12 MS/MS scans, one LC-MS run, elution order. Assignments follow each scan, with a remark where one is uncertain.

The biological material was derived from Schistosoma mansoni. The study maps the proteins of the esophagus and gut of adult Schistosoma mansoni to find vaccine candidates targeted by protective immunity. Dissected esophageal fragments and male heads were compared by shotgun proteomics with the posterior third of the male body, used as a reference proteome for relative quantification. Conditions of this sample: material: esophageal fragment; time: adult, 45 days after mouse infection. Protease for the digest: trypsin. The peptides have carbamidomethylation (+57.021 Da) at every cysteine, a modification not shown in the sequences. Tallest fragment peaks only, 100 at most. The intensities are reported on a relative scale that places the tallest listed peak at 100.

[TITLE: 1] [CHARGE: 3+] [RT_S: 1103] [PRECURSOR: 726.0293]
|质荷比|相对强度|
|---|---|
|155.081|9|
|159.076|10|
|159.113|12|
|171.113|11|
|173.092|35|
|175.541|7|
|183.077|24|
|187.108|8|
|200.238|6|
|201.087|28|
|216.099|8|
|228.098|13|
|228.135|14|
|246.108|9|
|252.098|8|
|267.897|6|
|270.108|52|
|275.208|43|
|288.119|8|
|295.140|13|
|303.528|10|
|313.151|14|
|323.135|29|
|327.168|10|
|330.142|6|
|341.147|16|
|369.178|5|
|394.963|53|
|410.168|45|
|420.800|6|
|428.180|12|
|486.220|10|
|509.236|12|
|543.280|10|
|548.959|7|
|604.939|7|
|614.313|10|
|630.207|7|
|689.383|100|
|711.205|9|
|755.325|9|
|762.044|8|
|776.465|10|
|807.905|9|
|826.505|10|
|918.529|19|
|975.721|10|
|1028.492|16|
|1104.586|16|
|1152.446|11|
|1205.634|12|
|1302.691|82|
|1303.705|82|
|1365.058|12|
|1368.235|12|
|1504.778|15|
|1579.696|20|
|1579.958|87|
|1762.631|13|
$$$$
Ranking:
- EASASVQSNPTGETKPTTDKK - very likely, 90%
Modified residues: none
Molecular formula: C89H150N26O37
Calculated mass: 2175.0655 Da
Explained intensity: 57%
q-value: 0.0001
Protein: UV excision repair protein RAD23 (Rad23, A9CBJ4)
Interpreted peaks: y6 at 689.383 | y12 13C at 1303.705 | y12 at 1302.691 | b3-H2O at 270.108 | y2 at 275.208 | a2 at 173.092 | b2 at 201.087 | b2-H2O at 183.077 | y8 at 918.529 | y10 at 1104.586 | b4-H2O at 341.147 | int. NPT at 313.151 | int. VQ at 228.135 | int. NPT-H2O at 295.140 | int. SAS-H2O at 228.098 | b5-H2O at 428.180 | y11 at 1205.634 | int. PTGETK at 614.313 | int. PTTDK at 543.280 | int. AS at 159.076 | int. PTGET at 486.220 | int. SAS at 246.108 | y15-NH3(2+) at 807.905 | int. QS at 216.099 | b3 at 288.119 | y3-NH3(2+) at 187.108 | int. QSN at 330.142

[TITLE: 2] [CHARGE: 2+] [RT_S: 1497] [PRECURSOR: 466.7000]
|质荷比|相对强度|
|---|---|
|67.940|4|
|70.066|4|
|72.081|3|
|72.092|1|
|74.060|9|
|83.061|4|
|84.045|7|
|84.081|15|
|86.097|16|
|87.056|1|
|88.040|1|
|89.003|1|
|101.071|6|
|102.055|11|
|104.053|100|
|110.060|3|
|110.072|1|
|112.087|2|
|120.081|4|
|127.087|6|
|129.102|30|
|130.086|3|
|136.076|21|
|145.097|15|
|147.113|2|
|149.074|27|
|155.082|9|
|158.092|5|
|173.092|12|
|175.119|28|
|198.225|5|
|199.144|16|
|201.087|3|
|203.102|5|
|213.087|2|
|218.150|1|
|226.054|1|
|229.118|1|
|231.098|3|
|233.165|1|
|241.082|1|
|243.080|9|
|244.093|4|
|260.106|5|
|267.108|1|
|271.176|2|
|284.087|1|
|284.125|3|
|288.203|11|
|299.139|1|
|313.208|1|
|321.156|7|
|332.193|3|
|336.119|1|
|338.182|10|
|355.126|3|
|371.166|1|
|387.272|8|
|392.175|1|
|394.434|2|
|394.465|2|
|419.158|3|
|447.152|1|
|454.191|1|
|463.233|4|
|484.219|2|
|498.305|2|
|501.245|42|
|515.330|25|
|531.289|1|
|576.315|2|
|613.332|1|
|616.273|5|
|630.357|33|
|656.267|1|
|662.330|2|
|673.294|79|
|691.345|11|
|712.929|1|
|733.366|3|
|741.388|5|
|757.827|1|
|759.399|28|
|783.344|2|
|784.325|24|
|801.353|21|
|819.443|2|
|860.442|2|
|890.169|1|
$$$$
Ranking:
- MQGDYYR - near certain, 99%
Modified residues: none
Molecular formula: C40H57N11O13S
Calculated mass: 931.3858 Da
Explained intensity: 49%
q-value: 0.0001
Interpreted peaks: immonium M at 104.053 | y5 at 673.294 | y3 at 501.245 | y1 at 175.119 | y6-NH3 at 784.325 | immonium Y at 136.076 | y6 at 801.353 | y2 at 338.182 | b2-NH3 at 243.080 | immonium Q-NH3 at 84.045 | y2-NH3 at 321.156 | immonium Q at 101.071 | b2 at 260.106 | y4 at 616.273 | y1-NH3 at 158.092 | y3-NH3 at 484.219 | y6-H2O at 783.344 | immonium R-NH3 at 112.087 | y5-NH3 at 656.267 | int. GDY at 336.119 | immonium D at 88.040 | y6-H2O(2+) at 392.175

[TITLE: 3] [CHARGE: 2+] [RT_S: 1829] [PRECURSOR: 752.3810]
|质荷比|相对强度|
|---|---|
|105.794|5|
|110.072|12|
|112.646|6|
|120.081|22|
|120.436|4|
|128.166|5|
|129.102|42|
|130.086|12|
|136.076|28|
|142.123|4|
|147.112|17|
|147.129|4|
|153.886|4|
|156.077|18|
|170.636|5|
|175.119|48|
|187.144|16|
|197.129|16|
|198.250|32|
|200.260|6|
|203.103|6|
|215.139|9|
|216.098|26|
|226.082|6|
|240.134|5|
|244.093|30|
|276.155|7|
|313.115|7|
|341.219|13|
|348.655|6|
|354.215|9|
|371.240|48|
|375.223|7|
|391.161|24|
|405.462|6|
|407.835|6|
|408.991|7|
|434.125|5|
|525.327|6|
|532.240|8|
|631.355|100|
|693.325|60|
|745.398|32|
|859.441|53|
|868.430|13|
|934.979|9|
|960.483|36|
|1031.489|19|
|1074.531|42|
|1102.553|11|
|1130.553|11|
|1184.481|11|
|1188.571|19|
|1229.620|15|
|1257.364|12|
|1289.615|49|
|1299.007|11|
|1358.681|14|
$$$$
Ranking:
- ITTNNTNNPYPVR - near certain, 99%
Modified residues: none
Molecular formula: C64H102N20O22
Calculated mass: 1502.7478 Da
Explained intensity: 51%
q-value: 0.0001
Protein: Similar to Serine-rich adhesin for platelets (A0A3Q0KQ10)
Interpreted peaks: y5 at 631.355 | y7 at 859.441 | y11 at 1289.615 | y3 at 371.240 | y1 at 175.119 | y9 at 1074.531 | y8 at 960.483 | y6 at 745.398 | immonium Y at 136.076 | int. TN at 216.098 | y10 at 1188.571 | a2 at 187.144 | b2-H2O at 197.129 | y3-NH3 at 354.215 | b2 at 215.139 | int. TT at 203.103

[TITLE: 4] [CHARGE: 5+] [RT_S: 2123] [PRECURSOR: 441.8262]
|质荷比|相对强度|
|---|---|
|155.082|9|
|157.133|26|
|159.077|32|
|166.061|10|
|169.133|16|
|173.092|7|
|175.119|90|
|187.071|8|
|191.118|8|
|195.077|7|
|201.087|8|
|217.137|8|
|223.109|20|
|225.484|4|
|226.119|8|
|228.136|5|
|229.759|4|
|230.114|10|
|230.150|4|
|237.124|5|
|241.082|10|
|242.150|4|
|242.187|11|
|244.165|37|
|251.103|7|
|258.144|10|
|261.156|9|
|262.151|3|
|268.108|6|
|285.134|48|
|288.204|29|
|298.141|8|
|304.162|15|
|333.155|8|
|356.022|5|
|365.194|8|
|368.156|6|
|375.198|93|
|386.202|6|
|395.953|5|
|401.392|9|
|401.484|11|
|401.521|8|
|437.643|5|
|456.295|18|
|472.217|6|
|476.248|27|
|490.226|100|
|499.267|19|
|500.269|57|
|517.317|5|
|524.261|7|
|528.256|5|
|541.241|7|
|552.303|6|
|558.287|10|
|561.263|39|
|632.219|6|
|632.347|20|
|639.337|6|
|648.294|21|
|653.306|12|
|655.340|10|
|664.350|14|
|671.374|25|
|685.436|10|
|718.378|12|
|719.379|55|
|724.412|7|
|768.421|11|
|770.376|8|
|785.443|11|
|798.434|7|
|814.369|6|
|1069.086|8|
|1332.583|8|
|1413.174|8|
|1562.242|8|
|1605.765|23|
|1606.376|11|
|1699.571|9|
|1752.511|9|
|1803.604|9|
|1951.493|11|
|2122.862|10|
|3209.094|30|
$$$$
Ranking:
- HYRPTIKPTTGFSASADAER - very likely, 90%
Modified residues: none
Molecular formula: C96H149N29O31
Calculated mass: 2204.0974 Da
Explained intensity: 29%
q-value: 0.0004
Protein: Annexin B22 (Smp_074150, C4QH88)
Interpreted peaks: y4 at 490.226 | y3 at 375.198 | y1 at 175.119 | y5 at 561.263 | y6 at 648.294 | y2 at 304.162 | b6 at 768.421 | int. ASA at 230.114 | y4-H2O at 472.217

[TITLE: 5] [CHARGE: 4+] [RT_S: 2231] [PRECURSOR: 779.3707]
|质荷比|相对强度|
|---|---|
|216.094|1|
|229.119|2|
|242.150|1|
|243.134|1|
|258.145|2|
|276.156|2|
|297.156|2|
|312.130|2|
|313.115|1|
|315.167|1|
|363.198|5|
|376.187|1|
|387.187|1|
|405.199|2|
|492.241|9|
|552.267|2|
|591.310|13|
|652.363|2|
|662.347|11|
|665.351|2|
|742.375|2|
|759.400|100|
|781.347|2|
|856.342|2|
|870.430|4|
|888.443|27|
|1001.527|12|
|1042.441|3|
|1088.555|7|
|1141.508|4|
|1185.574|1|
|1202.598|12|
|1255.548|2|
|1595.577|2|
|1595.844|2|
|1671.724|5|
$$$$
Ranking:
- TSDETKHNEVNTNSNLQNSLEPAVESTR - very likely, 90%
Modified residues: none
Molecular formula: C125H204N40O53
Calculated mass: 3113.4497 Da
Explained intensity: 91%
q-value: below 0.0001
Protein: HTH La-type RNA-binding domain-containing protein (A0A3Q0KF80)
Interpreted peaks: y7 at 759.400 | y8 at 888.443 | y5 at 591.310 | y9 at 1001.527 | y11 at 1202.598 | y6 at 662.347 | y4 at 492.241 | y10 at 1088.555 | y3 at 363.198 | b15 at 1671.724 | b10 at 1141.508 | y8-H2O at 870.430 | b9 at 1042.441 | b11 at 1255.548 | b7-H2O at 781.347 | y7-NH3 at 742.375 | int. EV at 229.119 | int. VNT-H2O at 297.156 | int. VNT at 315.167 | int. LE at 243.134 | y11-NH3 at 1185.574 | int. LQ at 242.150 | int. AVES at 387.187

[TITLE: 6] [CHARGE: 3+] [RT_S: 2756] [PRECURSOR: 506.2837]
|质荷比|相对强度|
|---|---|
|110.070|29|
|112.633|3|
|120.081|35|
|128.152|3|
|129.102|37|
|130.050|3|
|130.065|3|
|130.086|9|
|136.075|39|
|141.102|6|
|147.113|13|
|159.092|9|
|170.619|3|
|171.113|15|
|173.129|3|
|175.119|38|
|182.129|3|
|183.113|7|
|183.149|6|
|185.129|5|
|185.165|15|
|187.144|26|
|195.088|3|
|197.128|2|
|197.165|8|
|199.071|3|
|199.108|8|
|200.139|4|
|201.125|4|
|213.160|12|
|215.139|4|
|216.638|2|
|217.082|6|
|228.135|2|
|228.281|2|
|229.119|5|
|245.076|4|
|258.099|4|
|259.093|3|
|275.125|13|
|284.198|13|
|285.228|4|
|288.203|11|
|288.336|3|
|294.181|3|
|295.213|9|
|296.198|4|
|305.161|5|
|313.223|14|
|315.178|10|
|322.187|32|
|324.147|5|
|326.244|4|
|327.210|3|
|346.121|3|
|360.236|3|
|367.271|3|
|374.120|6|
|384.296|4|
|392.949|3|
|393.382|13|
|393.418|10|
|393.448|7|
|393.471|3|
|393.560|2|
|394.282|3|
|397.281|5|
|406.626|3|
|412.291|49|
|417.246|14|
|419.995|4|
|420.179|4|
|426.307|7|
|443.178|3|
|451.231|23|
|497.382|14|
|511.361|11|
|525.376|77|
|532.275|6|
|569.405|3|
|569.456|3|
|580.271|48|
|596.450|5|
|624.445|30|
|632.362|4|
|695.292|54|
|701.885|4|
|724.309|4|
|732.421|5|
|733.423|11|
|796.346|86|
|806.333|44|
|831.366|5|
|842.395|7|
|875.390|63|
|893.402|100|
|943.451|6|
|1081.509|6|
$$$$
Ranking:
- KAIVIVPTDEEFR - near certain, 99%
Modified residues: none
Molecular formula: C69H113N17O21
Calculated mass: 1515.8297 Da
Explained intensity: 59%
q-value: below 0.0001
Protein: Uncharacterized protein (A0A5K4FCX7)
Interpreted peaks: y7 at 893.402 | y6 at 796.346 | b5 at 525.376 | y7-H2O at 875.390 | b4 at 412.291 | y4 at 580.271 | y1 at 175.119 | immonium F at 120.081 | y2 at 322.187 | b6 at 624.445 | y3 at 451.231 | int. PT-CO at 171.113 | int. IV-CO at 185.165 | b3 at 313.223 | a5 at 497.382 | int. AIV at 284.198 | int. IV at 213.160 | b3-H2O at 295.213 | int. PT at 199.108 | b2-NH3 at 183.113 | int. TD at 217.082 | int. DEE at 374.120 | y2-NH3 at 305.161 | a6 at 596.450 | int. AIVI at 397.281 | int. AI at 185.129 | a4 at 384.296 | int. IVI at 326.244 | b3-NH3 at 296.198 | int. DE at 245.076 | b2 at 200.139 | a3 at 285.228 | int. PTDE at 443.178 | b4-H2O at 394.282 | int. EE at 259.093 | b2-H2O at 182.129 | int. TD-H2O at 199.071 | int. VP at 197.128

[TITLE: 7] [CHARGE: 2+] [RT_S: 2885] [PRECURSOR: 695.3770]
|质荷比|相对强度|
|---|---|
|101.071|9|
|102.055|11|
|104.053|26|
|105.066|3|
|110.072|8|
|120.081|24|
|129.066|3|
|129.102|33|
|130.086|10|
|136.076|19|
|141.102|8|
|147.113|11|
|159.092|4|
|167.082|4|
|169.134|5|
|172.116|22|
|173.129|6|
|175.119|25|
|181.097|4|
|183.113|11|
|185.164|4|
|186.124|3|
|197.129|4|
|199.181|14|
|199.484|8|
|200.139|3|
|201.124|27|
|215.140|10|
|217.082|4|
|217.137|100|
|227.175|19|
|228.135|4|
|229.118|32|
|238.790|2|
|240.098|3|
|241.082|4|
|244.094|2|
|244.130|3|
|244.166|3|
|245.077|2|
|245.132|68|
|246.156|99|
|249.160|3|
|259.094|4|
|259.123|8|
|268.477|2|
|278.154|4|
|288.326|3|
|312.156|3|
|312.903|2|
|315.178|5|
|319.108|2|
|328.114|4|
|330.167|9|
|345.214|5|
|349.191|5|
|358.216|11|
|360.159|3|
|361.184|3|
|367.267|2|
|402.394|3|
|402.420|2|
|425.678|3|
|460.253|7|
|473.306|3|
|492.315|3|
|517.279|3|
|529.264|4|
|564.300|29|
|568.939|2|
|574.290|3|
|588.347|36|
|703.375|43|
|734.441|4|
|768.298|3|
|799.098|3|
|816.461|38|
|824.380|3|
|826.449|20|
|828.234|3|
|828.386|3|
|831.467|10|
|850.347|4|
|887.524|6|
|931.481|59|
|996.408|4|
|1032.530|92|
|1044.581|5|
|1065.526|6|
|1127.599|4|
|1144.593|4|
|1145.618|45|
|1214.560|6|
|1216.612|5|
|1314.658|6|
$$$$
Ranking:
- MLLTDIDKVDAR - near certain, 99%
Modified residues: none
Molecular formula: C59H104N16O20S
Calculated mass: 1388.7334 Da
Explained intensity: 65%
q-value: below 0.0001
Protein: Annexin (A0A3Q0KHN3)
Interpreted peaks: a2 at 217.137 | y2 at 246.156 | y9 at 1032.530 | b2 at 245.132 | y8 at 931.481 | y10 at 1145.618 | y6 at 703.375 | y7 at 816.461 | y5 at 588.347 | int. DI at 229.118 | int. DI-CO at 201.124 | immonium M at 104.053 | y1 at 175.119 | int. LL at 227.175 | int. LL-CO at 199.181 | b3 at 358.216 | int. LT at 215.140 | int. LTD at 330.167 | y4 at 460.253 | int. LT-H2O at 197.129 | b10 at 1144.593 | int. TD at 217.082 | y10-H2O at 1127.599 | int. DK at 244.130 | b5 at 574.290 | int. LTD-H2O at 312.156 | y3 at 361.184

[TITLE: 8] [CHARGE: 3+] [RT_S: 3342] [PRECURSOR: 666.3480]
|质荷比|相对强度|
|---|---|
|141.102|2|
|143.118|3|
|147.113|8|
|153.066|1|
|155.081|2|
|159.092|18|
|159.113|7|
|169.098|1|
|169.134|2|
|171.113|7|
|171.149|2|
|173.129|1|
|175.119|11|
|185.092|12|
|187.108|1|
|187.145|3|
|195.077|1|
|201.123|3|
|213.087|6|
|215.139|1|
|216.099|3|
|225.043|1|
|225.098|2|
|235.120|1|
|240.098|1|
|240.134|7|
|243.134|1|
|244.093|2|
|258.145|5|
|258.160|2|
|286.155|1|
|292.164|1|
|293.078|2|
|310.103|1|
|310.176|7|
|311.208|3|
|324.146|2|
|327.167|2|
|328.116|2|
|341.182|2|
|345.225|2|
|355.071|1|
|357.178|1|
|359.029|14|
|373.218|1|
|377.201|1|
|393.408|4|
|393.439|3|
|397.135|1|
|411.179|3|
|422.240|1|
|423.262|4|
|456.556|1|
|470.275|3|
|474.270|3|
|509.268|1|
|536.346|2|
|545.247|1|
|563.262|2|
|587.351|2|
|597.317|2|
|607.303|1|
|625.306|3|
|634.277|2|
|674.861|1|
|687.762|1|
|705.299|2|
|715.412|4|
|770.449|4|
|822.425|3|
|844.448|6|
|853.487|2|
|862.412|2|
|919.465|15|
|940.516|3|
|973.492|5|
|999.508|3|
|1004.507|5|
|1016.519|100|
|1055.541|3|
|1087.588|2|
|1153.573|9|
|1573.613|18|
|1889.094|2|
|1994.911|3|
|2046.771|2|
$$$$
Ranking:
- LGSVTLSWHPPAGMSSTLR - very likely, 90%
Modified residues: none
Molecular formula: C88H141N25O26S
Calculated mass: 1996.0200 Da
Explained intensity: 53%
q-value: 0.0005
Protein: Titin (A0A5K4F423)
Interpreted peaks: y10 at 1016.519 | immonium W at 159.092 | y9 at 919.465 | y1 at 175.119 | y11 at 1153.573 | int. SV-CO at 159.113 | b3-H2O at 240.134 | b2 at 171.113 | b8 at 844.448 | b3 at 258.145 | int. SWH at 411.179 | a2 at 143.118 | int. TL-CO at 187.145 | y8 at 822.425 | int. VT at 201.123 | int. PA-CO at 141.102 | int. WH at 324.146 | int. SV at 187.108 | int. VT-CO at 173.129 | int. HP at 235.120 | int. PA at 169.098 | int. TL at 215.139
Further peaks fit a co-eluting peptide: DPDSM[Oxidation]SFLLYK/2 at m/z 666.31, with y1 at 147.113 | b2 at 213.087 | y2 at 310.176 | b3 at 328.116 | y3 at 423.262 | y4 at 536.346 | y6 at 770.449 | y8 at 1004.507

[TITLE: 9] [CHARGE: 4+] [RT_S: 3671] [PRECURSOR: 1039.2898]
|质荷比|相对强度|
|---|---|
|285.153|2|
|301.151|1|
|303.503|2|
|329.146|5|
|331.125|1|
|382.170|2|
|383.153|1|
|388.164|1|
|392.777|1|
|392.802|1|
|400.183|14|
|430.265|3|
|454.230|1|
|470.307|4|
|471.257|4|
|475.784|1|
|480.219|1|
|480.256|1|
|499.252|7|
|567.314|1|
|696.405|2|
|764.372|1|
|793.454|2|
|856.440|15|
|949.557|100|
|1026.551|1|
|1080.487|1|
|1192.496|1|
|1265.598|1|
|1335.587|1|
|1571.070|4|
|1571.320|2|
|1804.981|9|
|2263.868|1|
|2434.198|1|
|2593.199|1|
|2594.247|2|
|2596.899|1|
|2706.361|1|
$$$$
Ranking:
- AVNDVICQVGQVNHEVSTQTGIPSTISVGVDPRPEVPVR - toss-up, 60%
- another sequence or form - toss-up, 40%
Interpreted peaks: y8 at 949.557 | b4 at 400.183 | y17 at 1804.981 | b5 at 499.252 | int. VND at 329.146 | a5 at 471.257 | y4 at 470.307 | b3 at 285.153 | y6 at 696.405 | b4-H2O at 382.170 | int. CQV at 388.164 | int. VNHE at 480.219 | int. PRPE at 480.256 | b4-NH3 at 383.153

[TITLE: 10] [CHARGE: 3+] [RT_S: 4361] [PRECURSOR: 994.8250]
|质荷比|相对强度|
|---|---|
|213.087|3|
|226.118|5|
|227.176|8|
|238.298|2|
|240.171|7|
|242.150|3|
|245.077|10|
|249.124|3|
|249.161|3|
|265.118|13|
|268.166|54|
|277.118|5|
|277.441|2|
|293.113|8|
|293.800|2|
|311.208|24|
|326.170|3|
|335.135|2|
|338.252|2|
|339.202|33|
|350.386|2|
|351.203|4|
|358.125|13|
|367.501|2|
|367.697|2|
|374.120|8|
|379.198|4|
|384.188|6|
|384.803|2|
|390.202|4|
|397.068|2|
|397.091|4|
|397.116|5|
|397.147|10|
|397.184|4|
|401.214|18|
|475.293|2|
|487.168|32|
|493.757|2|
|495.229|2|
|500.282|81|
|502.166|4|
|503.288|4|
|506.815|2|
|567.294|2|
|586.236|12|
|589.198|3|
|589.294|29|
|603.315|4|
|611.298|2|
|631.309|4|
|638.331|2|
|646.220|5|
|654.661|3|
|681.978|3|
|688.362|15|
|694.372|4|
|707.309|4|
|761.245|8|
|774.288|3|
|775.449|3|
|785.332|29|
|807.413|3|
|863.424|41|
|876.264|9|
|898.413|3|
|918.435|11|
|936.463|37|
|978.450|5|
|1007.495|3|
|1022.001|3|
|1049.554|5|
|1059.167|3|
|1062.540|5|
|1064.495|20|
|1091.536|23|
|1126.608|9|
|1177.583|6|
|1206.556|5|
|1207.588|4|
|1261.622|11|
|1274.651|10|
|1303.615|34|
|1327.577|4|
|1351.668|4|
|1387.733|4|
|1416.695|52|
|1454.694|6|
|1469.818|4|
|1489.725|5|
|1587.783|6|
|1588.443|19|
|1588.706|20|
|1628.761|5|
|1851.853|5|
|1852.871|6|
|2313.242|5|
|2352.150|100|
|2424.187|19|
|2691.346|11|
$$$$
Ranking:
- YEPGLAPMPERIPDLPDLDTFDVPER - very likely, 90%
Modified residues: none
Molecular formula: C134H204N32O43S
Calculated mass: 2981.4481 Da
Explained intensity: 47%
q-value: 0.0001
Protein: NADH dehydrogenase [ubiquinone] 1 alpha subcomplex subunit 8 (G4VIB9)
Interpreted peaks: y20 at 2352.150 | y4 at 500.282 | int. PGL at 268.166 | y12 at 1416.695 | y7 at 863.424 | y11 at 1303.615 | int. PGLA at 339.202 | y9 at 1091.536 | y3 at 401.214 | a2 at 265.118 | b2 at 293.113 | y3-NH3 at 384.188 | y10 at 1206.556 | y18(2+) at 1062.540 | y8 at 978.450 | b6 at 631.309 | a6 at 603.315 | int. GLA at 242.150 | int. IPD at 326.170 | int. PGLAPM at 567.294 | int. PMPER at 611.298

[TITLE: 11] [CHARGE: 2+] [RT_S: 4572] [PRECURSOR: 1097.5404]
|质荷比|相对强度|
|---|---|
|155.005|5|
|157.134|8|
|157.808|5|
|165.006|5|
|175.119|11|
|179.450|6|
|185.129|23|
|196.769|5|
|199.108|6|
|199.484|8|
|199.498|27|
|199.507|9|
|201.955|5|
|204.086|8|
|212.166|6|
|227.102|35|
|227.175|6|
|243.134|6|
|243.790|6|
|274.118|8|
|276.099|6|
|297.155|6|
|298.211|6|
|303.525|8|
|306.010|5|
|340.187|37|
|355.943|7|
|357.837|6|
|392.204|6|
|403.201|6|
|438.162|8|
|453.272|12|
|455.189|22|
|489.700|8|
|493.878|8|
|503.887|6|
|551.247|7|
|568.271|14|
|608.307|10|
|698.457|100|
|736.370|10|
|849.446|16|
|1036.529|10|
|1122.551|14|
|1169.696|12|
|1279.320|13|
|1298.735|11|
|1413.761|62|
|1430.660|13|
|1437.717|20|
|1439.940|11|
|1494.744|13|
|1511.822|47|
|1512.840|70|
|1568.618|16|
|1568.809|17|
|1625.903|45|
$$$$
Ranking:
- ALLEGDTGPAFSWLQEANFK - very likely, 90%
Modified residues: none
Molecular formula: C101H148N24O31
Calculated mass: 2193.0742 Da
Explained intensity: 14%
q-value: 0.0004
Protein: Putative erythroblast macrophage protein emp (A0A3Q0KC39)
Interpreted peaks: b2 at 185.129 | y12 at 1437.717 | y7 at 849.446 | y9 at 1122.551 | y13 at 1494.744 | y6 at 736.370 | y5 at 608.307 | a2 at 157.134 | b3 at 298.211

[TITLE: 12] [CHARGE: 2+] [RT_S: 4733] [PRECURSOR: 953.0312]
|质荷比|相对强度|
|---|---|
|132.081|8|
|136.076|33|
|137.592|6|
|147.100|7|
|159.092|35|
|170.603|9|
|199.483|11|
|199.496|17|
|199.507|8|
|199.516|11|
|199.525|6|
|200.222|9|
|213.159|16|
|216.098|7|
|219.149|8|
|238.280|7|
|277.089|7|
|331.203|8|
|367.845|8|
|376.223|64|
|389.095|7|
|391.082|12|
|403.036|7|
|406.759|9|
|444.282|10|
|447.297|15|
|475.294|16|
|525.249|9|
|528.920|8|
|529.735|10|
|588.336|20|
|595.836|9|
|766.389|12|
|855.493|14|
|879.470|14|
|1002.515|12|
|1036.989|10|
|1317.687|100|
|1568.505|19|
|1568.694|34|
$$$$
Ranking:
- VLYVIPFSMGPIGSPLSK - very likely, 90%
Modified residues: none
Molecular formula: C91H145N19O23S
Calculated mass: 1904.0481 Da
Explained intensity: 45%
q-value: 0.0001
Interpreted peaks: y13 at 1317.687 | b3 at 376.223 | immonium Y at 136.076 | y6 at 588.336 | b4 at 475.294 | b2 at 213.159 | a4 at 447.297 | y9 at 855.493 | y4 at 444.282